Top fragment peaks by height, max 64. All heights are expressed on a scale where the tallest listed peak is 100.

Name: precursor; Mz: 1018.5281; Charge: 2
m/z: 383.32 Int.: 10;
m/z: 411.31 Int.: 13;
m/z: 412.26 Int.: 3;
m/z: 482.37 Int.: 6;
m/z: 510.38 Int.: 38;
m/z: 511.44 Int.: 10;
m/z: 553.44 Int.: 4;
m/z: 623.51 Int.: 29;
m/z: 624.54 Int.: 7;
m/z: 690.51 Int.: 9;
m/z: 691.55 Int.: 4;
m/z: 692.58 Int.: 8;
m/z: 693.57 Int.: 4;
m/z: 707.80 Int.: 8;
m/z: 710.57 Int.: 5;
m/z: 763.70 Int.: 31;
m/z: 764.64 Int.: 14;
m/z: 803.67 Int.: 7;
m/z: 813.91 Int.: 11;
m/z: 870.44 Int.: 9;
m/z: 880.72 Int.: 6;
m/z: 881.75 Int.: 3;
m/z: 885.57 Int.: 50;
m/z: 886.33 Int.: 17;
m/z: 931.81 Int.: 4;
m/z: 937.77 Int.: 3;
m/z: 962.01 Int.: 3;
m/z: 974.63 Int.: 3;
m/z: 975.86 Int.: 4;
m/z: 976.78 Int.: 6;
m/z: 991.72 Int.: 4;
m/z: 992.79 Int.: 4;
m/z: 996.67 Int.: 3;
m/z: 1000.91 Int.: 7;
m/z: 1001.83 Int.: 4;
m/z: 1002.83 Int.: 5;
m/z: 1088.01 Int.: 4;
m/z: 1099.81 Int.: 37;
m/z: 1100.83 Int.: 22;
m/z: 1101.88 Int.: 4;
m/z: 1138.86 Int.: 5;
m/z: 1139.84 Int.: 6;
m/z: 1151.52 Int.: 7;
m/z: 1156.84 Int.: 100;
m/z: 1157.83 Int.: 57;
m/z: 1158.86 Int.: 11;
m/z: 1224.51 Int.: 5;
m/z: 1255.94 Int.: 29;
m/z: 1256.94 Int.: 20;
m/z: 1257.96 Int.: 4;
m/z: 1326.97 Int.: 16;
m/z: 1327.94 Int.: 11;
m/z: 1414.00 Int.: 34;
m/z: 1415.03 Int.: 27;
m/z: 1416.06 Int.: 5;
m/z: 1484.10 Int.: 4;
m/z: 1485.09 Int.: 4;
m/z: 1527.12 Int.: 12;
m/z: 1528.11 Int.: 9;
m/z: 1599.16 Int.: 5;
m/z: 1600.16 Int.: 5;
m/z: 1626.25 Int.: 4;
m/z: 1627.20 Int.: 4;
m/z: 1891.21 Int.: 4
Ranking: {"[Gln->pyro-Glu]-QADIVISAVGPAQIHDQYK": "very high"}
Monoisotopic mass: 2035.0375 Da; Share of listed intensity explained: 80%; Bonds covered: 14 of 18; Neutral mass: 2035.042 Da
Marked peaks:
383.32	a4+
411.31	b4+
412.26	b4+ M+1
482.37	a5+
510.38	b5+
511.44	b5+ M+1
553.44	y4+
623.51	b6+
624.54	b6+ M+1
690.51	y5+
691.55	y5+ M+1
692.58	b7-H2O+
707.80	y13++
710.57	b7+
763.70	b8-H2O+
803.67	y6+
813.91	y15++
870.44	y16++
880.72	b9+
881.75	b9+ M+1
931.81	y7+
937.77	b10+
1002.83	y8+
1088.01	b12-H2O+
1099.81	y9+
1100.83	y9+ M+1
1138.86	y10-H2O+
1139.84	y10-NH3+
1156.84	y10+
1157.83	y10+ M+1
1255.94	y11+
1256.94	y11+ M+1
1326.97	y12+
1327.94	y12+ M+1
1414.00	y13+
1415.03	y13+ M+1
1484.10	b15+
1485.09	b15+ M+1
1527.12	y14+
1528.11	y14+ M+1
1599.16	b16+
1600.16	b16+ M+1
1626.25	y15+
1627.20	y15+ M+1

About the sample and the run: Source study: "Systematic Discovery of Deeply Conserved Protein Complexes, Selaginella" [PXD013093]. organism=Selaginella moellendorffii. Conditions of this sample: run type: fraction series; material: green tissue; extract: native protein extract, size exclusion chromatography; fraction: SEC fraction 26. The protein sample was treated with trypsin for digestion. The instrument used was Orbitrap Fusion Lumos. Fragments were measured at unit resolution, so match them within 0.5 m/z.